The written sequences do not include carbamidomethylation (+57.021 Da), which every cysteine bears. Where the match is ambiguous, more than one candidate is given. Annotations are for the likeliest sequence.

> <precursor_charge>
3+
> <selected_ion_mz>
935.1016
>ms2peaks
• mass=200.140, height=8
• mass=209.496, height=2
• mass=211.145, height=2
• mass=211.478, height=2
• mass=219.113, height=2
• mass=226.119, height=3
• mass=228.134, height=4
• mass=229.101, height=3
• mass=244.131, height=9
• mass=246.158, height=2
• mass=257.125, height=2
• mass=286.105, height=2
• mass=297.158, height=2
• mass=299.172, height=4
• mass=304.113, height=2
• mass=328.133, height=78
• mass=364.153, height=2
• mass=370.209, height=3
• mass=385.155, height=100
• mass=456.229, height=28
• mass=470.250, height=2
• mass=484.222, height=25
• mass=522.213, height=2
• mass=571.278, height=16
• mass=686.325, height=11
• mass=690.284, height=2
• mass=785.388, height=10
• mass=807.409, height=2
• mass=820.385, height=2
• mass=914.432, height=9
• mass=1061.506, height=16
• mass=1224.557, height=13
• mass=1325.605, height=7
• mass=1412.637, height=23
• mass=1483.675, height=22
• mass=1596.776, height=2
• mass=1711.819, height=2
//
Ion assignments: y2 +AR 246.158, y4 +SH 470.250, y6 +DT 686.325, y7 +V 785.388, y8 +E 914.432, y9 +F 1061.506, y10 +Y 1224.557, y11 +T 1325.605, y12 +S 1412.637, y13 +A 1483.675, y14 +L 1596.776, y23^3 820.385, int(GVS-18) 226.119, int(AGV) 228.134, int(GVS) 244.131, int(AAN) 257.125, int(SSE-18) 286.105, int(ANL) 299.172, int(SSE) 304.113, int(SEF) 364.153, int(AANL) 370.209
Proposed sequence: CLAGVSSEFAANLASTYFEVDTSHAR
Match confidence: probable, 90%
Modified residues: only the fixed ones
Explained intensity: 36%
Protein's organism: Sordaria macrospora
Order not shown by the fragments: C1-A3, G4-N12, D21-T22, S23-H24, A25-R26

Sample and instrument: The sample derives from Sordaria macrospora. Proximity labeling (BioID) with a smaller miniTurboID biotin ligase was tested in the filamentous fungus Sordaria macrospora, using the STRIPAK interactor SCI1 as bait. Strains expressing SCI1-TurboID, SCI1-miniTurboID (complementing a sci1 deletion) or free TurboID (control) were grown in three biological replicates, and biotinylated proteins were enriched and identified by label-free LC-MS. Experimental condition: material: mycelium, biotin affinity-enriched proteins; medium: Biomalt maize medium. Proteins were cut into peptides with trypsin. Spectra were acquired on Q Exactive HF. Note that fragments of known charge are reported as if singly charged.